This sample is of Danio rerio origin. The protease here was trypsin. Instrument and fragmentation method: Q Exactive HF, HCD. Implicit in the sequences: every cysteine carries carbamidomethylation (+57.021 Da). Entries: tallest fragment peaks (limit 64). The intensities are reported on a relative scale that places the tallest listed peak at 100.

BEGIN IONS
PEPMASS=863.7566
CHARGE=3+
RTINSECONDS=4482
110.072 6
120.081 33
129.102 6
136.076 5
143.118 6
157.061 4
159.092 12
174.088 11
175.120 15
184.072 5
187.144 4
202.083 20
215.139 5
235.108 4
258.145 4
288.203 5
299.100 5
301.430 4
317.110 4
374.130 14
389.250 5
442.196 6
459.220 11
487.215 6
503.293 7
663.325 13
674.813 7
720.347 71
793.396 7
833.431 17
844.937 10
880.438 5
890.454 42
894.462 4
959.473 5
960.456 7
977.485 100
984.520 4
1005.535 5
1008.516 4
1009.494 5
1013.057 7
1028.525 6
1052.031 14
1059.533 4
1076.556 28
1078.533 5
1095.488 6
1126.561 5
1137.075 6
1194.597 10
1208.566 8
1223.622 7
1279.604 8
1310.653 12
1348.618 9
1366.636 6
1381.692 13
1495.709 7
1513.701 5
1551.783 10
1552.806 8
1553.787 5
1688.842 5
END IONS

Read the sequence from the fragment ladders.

Precursor: m/z 863.7566; charge: 3+; neutral mass: 2588.248 Da.

Here is the y series, read from the C-terminus and starting from water plus a proton (19.018):
y1 175.120: +156.102 = R
y2 288.203: +113.083 = L/I
y3 389.250: +101.047 = T
y4 503.293: +114.043 = N
y5 663.325: +160.032 = C(+57.02)
y6 720.347: +57.022 = G
y7 833.431: +113.084 = L/I
y8 890.454: +57.023 = G
y9 977.485: +87.031 = S
y10 1076.556: +99.071 = V
y11 1223.622: +147.066 = F
y12 1310.653: +87.031 = S
y13 1381.692: +71.039 = A
y15 1551.783: +170.091 = a gap that could be A + V, or G + L/I
y16 1688.842: +137.059 = H
Last y ion to whole peptide (MH+): 900.41 = an unread stretch

b series read N-terminus first; origin at a proton (1.007):
b2 202.083: +201.076 = a gap that could be N + S
b3 317.110: +115.027 = D
b4 374.130: +57.020 = G
b5 487.215: +113.085 = L/I
b? 1095.488: +608.273 = an unread stretch
b? 1208.566: +113.078 = L/I
b? 1279.604: +71.038 = A
b? 1366.636: +87.032 = S
b? 1513.701: +147.065 = F

The complement of y 1688.842 lies 414.21 from b 487.215: an unread stretch
The complement of y 1551.783 lies 57.01 from b 1095.488: G

Combined: (201.076 Da)DGL(414.21 Da)HGLASFVSGLGCNTLR. These steps give only the mass of each gap. Each L may be isoleucine.

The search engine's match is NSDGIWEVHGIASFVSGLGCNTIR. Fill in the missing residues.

201.076 Da is NS, whose residues add up to 201.075.
414.21 Da is WEV, whose residues add up to 414.190.
The peptide's calculated mass is 2588.244 Da.

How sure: 99%
Peak labels: 110.072 Imm-H; 120.081 Imm-F; 159.092 Imm-W; 174.088 a2; 175.120 y1; 184.072 b2-H2O; 187.144 internal-TI-CO; 202.083 b2; 215.139 internal-TI; 235.108 internal-SF; 258.145 internal-SGL; 288.203 y2; 299.100 b3-H2O; 317.110 b3; 374.130 b4; 389.250 y3; 459.220 a5; 487.215 b5; 503.293 y4; 663.325 y5; 674.813 b13-H2O^2; 720.347 y6; 833.431 y7; 844.937 y16^2; 890.454 y8; 894.462 y17^2; 959.473 y9-H2O; 960.456 y9-NH3; 977.485 y9; 1052.031 y19^2; 1059.533 y10-NH3; 1076.556 y10; 1095.488 b10; 1137.075 y21^2; 1194.597 y22^2; 1208.566 b11; 1223.622 y11; 1279.604 b12; 1310.653 y12; 1348.618 b13-H2O; 1366.636 b13; 1381.692 y13; 1495.709 b14-H2O; 1513.701 b14; 1551.783 y15; 1688.842 y16